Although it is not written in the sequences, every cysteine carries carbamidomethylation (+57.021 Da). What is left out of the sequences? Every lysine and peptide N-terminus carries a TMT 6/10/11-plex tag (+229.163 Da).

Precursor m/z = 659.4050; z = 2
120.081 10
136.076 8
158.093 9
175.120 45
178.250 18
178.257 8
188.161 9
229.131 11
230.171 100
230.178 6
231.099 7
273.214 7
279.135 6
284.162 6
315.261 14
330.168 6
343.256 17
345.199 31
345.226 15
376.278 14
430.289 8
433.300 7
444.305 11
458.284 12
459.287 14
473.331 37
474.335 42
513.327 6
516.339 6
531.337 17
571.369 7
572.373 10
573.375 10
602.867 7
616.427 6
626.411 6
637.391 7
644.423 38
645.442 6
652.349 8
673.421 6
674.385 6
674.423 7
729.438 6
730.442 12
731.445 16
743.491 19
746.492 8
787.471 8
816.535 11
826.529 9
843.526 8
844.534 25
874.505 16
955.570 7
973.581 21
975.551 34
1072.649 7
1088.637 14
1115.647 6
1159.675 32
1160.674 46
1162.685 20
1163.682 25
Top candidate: LTSIVTEVAR
Assignment confidence: 99%
Mods: only the fixed ones; Calculated mass: 1316.7867 Da; Matched intensity: 46%; Bond coverage: 9 of 9; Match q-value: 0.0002; Organism: Desulfitobacterium hafniense; Measured neutral mass: 1316.795 Da
Matched peaks: y1-NH3 at 158.093 | y1 at 175.120 | y2-NH3 at 229.131 | tag ion at 230.171 | a1 at 315.261 | int VTE at 330.168 | b1 at 343.256 | y3 at 345.226 | b2 at 444.305 | b3-H2O at 513.327 | b3 at 531.337 | a4 at 616.427 | b4-H2O at 626.411 | b4 at 644.423 | y6 at 674.385 | b5 at 743.491 | y7 at 787.471 | b6-H2O at 826.529 | b6 at 844.534 | y8 at 874.505 | b7-H2O at 955.570 | b7 at 973.581 | y9 at 975.551 | b8 at 1072.649

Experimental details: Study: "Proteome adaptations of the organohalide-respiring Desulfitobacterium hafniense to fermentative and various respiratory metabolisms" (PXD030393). Organism: Desulfitobacterium hafniense DCB-2. Protein digestion was performed with trypsin. Instrument and fragmentation method: Orbitrap Fusion Lumos, HCD.